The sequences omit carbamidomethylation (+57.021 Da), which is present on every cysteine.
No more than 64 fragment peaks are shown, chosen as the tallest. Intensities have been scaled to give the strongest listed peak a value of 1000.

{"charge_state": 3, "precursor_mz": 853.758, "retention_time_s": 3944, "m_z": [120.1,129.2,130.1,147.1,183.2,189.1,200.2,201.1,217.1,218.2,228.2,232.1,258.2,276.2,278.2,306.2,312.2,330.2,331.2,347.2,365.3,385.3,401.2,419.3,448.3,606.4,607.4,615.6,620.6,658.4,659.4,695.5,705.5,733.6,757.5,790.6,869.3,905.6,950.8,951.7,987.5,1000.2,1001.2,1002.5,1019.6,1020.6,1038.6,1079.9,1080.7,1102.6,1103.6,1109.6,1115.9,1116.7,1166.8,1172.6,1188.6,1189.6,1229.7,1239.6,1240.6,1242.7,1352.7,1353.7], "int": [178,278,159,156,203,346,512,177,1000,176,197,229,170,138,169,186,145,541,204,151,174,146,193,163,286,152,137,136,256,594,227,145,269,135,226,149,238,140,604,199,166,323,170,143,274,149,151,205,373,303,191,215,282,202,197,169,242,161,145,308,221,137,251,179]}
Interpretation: SELACVYSALILHDDDVPITAEK
Chance of being right: 0.99
Elemental formula: C112H179N27O39S | Share of listed intensity explained: 53% | Backbone bonds with an ion: 16 of 22 | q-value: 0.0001 | Source protein: Large ribosomal subunit protein P1 (A0A913Y023) | Residues: 5-27 | Taxon: Exaiptasia diaphana | Observed mass: 2558.252 Da
Annotated peaks:
* 129.2 = y1-H2O
* 147.1 = y1
* 189.1 = a2
* 217.1 = b2
* 258.2 = y2-H2O
* 276.2 = y2
* 312.2 = b3-H2O
* 330.2 = b3
* 347.2 = y3
* 401.2 = b4
* 448.3 = y4
* 620.6 = y11²⁺
* 658.4 = y6
* 659.4 = y6 isotope
* 733.6 = y13²⁺
* 757.5 = y7
* 869.3 = y16²⁺
* 950.8 = y17²⁺
* 987.5 = y9
* 1000.2 = y18²⁺ or b18²⁺
* 1102.6 = y10
* 1103.6 = y10 isotope
* 1115.9 = y20²⁺
* 1239.6 = y11
* 1240.6 = y11 isotope
* 1352.7 = y12
* 1353.7 = y12 isotope

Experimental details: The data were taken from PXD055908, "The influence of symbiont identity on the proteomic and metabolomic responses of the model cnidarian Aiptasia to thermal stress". Taxonomy: Exaiptasia diaphana. The sample: material: host tissue fraction (symbionts removed). The digesting enzyme was trypsin. Tandem mass spectra were obtained on Orbitrap Fusion Lumos by means of HCD fragmentation. Fragment masses are of low resolution, good to about 0.5 m/z.